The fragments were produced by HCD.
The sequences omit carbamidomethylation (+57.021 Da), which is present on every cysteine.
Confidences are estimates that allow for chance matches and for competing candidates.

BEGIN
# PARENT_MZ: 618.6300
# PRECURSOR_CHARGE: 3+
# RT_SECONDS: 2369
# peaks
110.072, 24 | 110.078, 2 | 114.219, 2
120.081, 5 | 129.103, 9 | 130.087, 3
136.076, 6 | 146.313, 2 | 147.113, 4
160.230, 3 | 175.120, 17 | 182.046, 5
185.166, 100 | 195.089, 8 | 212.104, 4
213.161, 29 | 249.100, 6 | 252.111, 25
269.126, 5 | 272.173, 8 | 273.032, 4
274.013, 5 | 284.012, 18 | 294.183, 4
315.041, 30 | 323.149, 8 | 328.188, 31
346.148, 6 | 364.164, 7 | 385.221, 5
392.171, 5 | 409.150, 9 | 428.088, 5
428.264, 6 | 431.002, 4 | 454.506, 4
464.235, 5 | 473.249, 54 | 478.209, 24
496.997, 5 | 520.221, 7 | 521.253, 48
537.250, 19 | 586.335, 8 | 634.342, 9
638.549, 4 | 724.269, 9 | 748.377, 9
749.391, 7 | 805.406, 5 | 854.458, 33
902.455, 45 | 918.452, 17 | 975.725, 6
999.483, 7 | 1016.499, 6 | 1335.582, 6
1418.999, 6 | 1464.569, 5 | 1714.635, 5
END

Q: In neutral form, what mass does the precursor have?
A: 1852.868 Da, where the mass equals 3 times (m/z − 1.00728).

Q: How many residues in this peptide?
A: Peptide length = 17 residues.

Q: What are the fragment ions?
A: 110.07: imm. H; 175.12: y1; 185.17: a2; 212.10: int(NP); 213.16: b2; 252.11: int(HN); 269.13: int(NPG); 328.19: b3; 364.16: int(PEH); 464.24: y4; 478.21: int(PEHN); 521.25: y5; 634.34: y6; 748.38: y7; 805.41: y8; 902.46: y9; 1016.50: y10

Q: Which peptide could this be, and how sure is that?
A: VIDM[Oxidation]PEHNPGNLGGTMR (99%)

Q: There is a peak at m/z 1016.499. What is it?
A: m/z 1016.499 is y10: the last 10 residues (NPGNLGGTMR), charge 1+.

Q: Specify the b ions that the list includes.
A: b2 and b3.

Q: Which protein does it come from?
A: CTP synthase 2 (CTPS2, Q9NRF8), residues 433 to 449.